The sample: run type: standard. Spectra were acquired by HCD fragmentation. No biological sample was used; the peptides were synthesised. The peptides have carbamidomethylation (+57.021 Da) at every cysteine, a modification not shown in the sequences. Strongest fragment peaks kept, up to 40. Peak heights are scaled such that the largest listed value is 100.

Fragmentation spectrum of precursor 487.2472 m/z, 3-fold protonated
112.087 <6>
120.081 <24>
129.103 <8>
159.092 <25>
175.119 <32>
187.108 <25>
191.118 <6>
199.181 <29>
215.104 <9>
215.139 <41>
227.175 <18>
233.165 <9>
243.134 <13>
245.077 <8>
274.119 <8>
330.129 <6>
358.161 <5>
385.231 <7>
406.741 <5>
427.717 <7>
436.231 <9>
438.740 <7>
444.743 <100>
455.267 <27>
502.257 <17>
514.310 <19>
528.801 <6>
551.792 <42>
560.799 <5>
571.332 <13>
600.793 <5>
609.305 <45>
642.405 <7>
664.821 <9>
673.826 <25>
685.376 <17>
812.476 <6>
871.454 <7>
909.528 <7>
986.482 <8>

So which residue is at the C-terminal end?
R (arginine).

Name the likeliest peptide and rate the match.
LEDVDWNSVARR - secure, 99%

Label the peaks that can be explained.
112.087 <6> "immonium R-NH3"
120.081 <24> "n/a"
129.103 <8> "n/a"
159.092 <25> "immonium W"
175.119 <32> "y(1)"
187.108 <25> "int(SV)"
191.118 <6> "n/a"
199.181 <29> "n/a"
215.104 <9> "int(DV)"
215.139 <41> "a(2)"
227.175 <18> "n/a"
233.165 <9> "n/a"
243.134 <13> "b(2)"
245.077 <8> "int(ED)"
274.119 <8> "n/a"
330.129 <6> "int(DVD)"
358.161 <5> "b(3)"
385.231 <7> "y(3)-NH3"
406.741 <5> "n/a"
427.717 <7> "n/a"
436.231 <9> "y(7)-NH3++"
438.740 <7> "n/a"
444.743 <100> "y(7)++"
455.267 <27> "n/a"
502.257 <17> "y(8)++"
514.310 <19> "n/a"
528.801 <6> "n/a"
551.792 <42> "y(9)++"
560.799 <5> "n/a"
571.332 <13> "y(5)-NH3"
600.793 <5> "y(10)-NH3++"
609.305 <45> "y(10)++"
642.405 <7> "n/a"
664.821 <9> "y(11)-H2O++"
673.826 <25> "y(11)++"
685.376 <17> "y(6)-NH3"
812.476 <6> "n/a"
871.454 <7> "y(7)-NH3"
909.528 <7> "n/a"
986.482 <8> "y(8)-NH3"

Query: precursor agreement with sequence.
The theoretical value, m/z 487.2478, yields a relative error of -1.2 ppm.

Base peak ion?
The peak at m/z 444.743 belongs to y(7)++, i.e. the last 7 residues (WNSVARR), charge 2+.

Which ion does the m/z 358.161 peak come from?
The peak at m/z 358.161 belongs to b(3), i.e. the first 3 residues (LED), charge 1+.

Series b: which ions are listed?
b2 and b3.